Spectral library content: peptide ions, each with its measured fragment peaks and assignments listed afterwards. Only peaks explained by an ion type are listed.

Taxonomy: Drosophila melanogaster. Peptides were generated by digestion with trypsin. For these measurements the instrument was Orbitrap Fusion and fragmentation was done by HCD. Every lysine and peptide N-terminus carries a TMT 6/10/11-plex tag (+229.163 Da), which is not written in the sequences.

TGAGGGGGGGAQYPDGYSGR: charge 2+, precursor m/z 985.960
136.076: 2.8 "immonium Y"
158.092: 3.7 "y1-NH3"
175.119: 5.7 "y1"
230.170: 16.9 "cleaved tag"
302.145: 5.3 "y3-NH3"
303.222: 5.0 "a1"
319.172: 2.8 "y3"
331.217: 7.4 "b1"
388.238: 6.5 "b2"
431.281: 6.1 "a3"
459.275: 7.7 "b3"
516.297: 4.9 "b4"
521.245: 2.6 "y5-H2O"
522.229: 3.7 "y5-NH3"
539.256: 100.0 "y5"
573.318: 4.0 "b5"
630.340: 3.6 "b6"
636.273: 4.7 "y6-H2O"
654.283: 8.8 "y6"
687.361: 3.3 "b7"
734.308: 5.7 "y7-NH3"
744.382: 3.0 "b8"
751.336: 11.1 "y7"
801.404: 3.3 "b9"
858.426: 6.6 "b10"
901.468: 4.2 "a11"
929.462: 8.1 "b11"
1029.526: 4.3 "a12"
1057.521: 14.9 "b12"
1192.589: 4.9 "a13"
1220.584: 6.2 "b13"
1221.587: 6.2 "b13 M+1"
1432.663: 5.6 "b15"
1433.666: 7.8 "b15 M+1"
Confidence: very high, 99%

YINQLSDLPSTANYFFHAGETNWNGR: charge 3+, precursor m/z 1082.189
136.075: 14.4 "immonium Y"
175.118: 5.9 "y1"
230.169: 100.0 "cleaved tag"
285.133: 5.6 "internal-FH"
365.237: 12.8 "a1"
393.232: 27.7 "b1"
506.316: 20.9 "b2"
620.358: 18.0 "b3"
720.422: 14.7 "a4"
747.350: 13.5 "y6"
748.416: 43.3 "b4"
861.501: 19.3 "b5"
862.504: 19.5 "b5 M+1"
933.414: 34.3 "y8"
948.533: 11.9 "b6"
1004.450: 38.1 "y9"
1005.453: 38.2 "y9 M+1"
1063.558: 86.4 "b7"
1141.505: 29.2 "y10"
1142.510: 34.9 "y10 M+1"
1176.643: 37.6 "b8"
1177.644: 38.6 "b8 M+1"
1288.576: 17.7 "y11"
1289.579: 20.9 "y11 M+1"
Confidence: very high, 99%

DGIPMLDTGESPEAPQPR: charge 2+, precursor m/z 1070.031
201.105: 5.8 "internal-PM-CO"
226.118: 7.3 "internal-PQ"
227.102: 3.6 "internal-PE"
229.100: 8.0 "internal-PM"
230.170: 16.6 "cleaved tag"
255.144: 22.4 "y2-NH3"
272.171: 10.0 "y2"
298.139: 4.5 "internal-PEA"
345.196: 30.7 "b1"
374.222: 14.1 "a2"
402.217: 94.5 "b2"
457.210: 6.8 "internal-PMLD"
480.255: 9.4 "y4-NH3"
487.306: 100.0 "a3"
497.281: 16.1 "y4"
515.301: 80.8 "b3"
551.292: 3.9 "y5-NH3"
568.319: 37.9 "y5"
612.354: 6.4 "b4"
715.399: 4.8 "a5"
743.394: 10.5 "b5"
777.387: 3.8 "y7-NH3"
794.414: 15.6 "y7"
856.478: 5.1 "b6"
881.445: 24.0 "y8"
971.504: 14.1 "b7"
1067.508: 9.4 "y10"
1168.556: 40.7 "y11"
1258.616: 3.9 "b10"
1283.582: 11.4 "y12"
1396.666: 5.9 "y13"
1397.668: 6.3 "y13 M+1"
1624.759: 31.5 "y15"
1625.761: 51.3 "y15 M+1"
1794.862: 4.3 "y17"
1795.866: 8.5 "y17 M+1"
Confidence: very high, 99%

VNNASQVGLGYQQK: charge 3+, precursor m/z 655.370
136.075: 31.2 "immonium Y"
230.170: 52.6 "cleaved tag"
329.238: 15.2 "b1"
376.275: 75.8 "y1"
443.280: 17.0 "b2"
487.307: 19.6 "y2-NH3"
504.333: 78.2 "y2"
557.323: 64.6 "b3"
600.365: 13.2 "a4"
615.364: 29.3 "y3-NH3"
628.360: 53.4 "b4"
632.391: 54.0 "y3"
697.381: 28.3 "b5-H2O"
715.392: 43.8 "b5"
795.454: 26.0 "y4"
815.455: 18.5 "a6"
825.440: 13.9 "b6-H2O"
835.449: 10.1 "y5-NH3"
843.450: 100.0 "b6"
852.476: 66.7 "y5"
942.519: 22.2 "b7"
999.540: 62.5 "b8"
1022.580: 28.0 "y7"
1112.624: 9.3 "b9"
1169.644: 13.0 "b10"
Confidence: very high, 99%

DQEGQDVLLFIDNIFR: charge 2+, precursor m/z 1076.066
120.080: 10.0 "immonium F"
175.118: 31.9 "y1"
230.170: 32.0 "cleaved tag"
305.160: 16.6 "y2-NH3"
322.186: 8.7 "y2"
343.160: 8.1 "internal-QDV"
345.196: 55.4 "b1"
435.270: 6.8 "y3"
445.259: 13.1 "a2"
473.254: 20.0 "b2"
532.285: 10.0 "y4-NH3"
549.313: 100.0 "y4"
574.302: 20.5 "a3"
602.296: 34.1 "b3"
659.317: 19.4 "b4"
664.339: 10.6 "y5"
759.380: 17.4 "a5"
787.376: 33.0 "b5"
902.403: 81.3 "b6"
924.490: 11.8 "y7"
1001.471: 34.5 "b7"
1037.576: 8.9 "y8"
1114.554: 20.7 "b8"
1150.658: 10.8 "y9"
1151.662: 11.2 "y9 M+1"
1227.638: 10.1 "b9"
1249.727: 70.2 "y10"
1364.748: 11.4 "y11"
1549.832: 9.3 "y13"
1550.837: 11.3 "y13 M+1"
Confidence: very high, 99%